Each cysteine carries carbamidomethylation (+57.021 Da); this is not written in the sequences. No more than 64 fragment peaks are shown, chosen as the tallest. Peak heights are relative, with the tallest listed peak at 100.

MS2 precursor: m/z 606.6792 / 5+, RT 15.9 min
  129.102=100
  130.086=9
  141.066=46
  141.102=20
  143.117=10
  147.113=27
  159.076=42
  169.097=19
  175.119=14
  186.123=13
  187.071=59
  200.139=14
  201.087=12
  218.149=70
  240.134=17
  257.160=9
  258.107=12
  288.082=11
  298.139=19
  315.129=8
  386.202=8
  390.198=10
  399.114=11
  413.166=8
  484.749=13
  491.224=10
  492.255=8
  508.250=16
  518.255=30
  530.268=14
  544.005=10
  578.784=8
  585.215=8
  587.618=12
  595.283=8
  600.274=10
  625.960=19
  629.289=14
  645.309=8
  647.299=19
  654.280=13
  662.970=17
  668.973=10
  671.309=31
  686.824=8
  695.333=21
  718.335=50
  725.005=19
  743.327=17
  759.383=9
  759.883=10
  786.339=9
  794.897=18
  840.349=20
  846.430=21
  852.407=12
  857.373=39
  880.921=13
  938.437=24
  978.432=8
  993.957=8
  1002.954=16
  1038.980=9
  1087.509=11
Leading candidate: ADAGKEGNNPAEN(deam)GDAKTDQAQKAEGAGDAK [confident]
Modified residues: deamidation on N13
Chemical formula: C120H193N39O53
Error: -0.3 ppm
Explained intensity: 77%
Backbone bonds with an ion: 20 of 30
Protein: Non-histone chromosomal protein HMG-17 (HMGN2, P05204)
Position in protein: 60-90
Precursor neutral mass: 3028.360 Da
Residues whose order the peaks leave open: A1-D2, K5-G7, P10-A11, T18-Q22, G26-A27, G28-D29
Fragment ions: 129.102 [y1-H2O] | 130.086 [y1-NH3] | 141.102 [int(PA-CO)] | 147.113 [y1] | 159.076 [a2] | 169.097 [int(PA)] | 186.123 [int(GK)] | 187.071 [b2] | 200.139 [y2-H2O] | 201.087 [int(AE)] | 218.149 [y2] | 257.160 [int(QK)] | 258.107 [b3] | 288.082 [int(N(deam)GD)] | 298.139 [int(PAE)] | 315.129 [b4] | 386.202 [int(AGKE)] | 390.198 [y4] | 413.166 [int(PAEN(deam))] | 518.255 [y6] | 530.268 [y16^3] | 578.784 [y12-NH3^2] | 585.215 [int(PAEN(deam)GD)] | 587.618 [y18^3] | 625.960 [y19^3] | 629.289 [b7] | 647.299 [y7] | 668.973 [y20^3] | 686.824 [y14-NH3^2] | 695.333 [y14^2] | 718.335 [y8] | 725.005 [y22^3] | 743.327 [b8] | 759.383 [y15^2] | 759.883 [y15^2 isotope] | 794.897 [y16^2] | 840.349 [b9-NH3] | 846.430 [y9] | 852.407 [y17^2] | 857.373 [b9] | 880.921 [y18^2] | 938.437 [y19^2] | 993.957 [y20-H2O^2] | 1002.954 [y20^2]

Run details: The sample derives from Homo sapiens. Recorded for this sample: clinical group: histologically normal; time: fetal; material: heart; extract: basic reversed-phase peptide fractionation; method: basic reversed-phase fractionation, LTQ Orbitrap Elite; fraction: 18. The protein sample was treated with trypsin for digestion. Acquired with HCD fragmentation.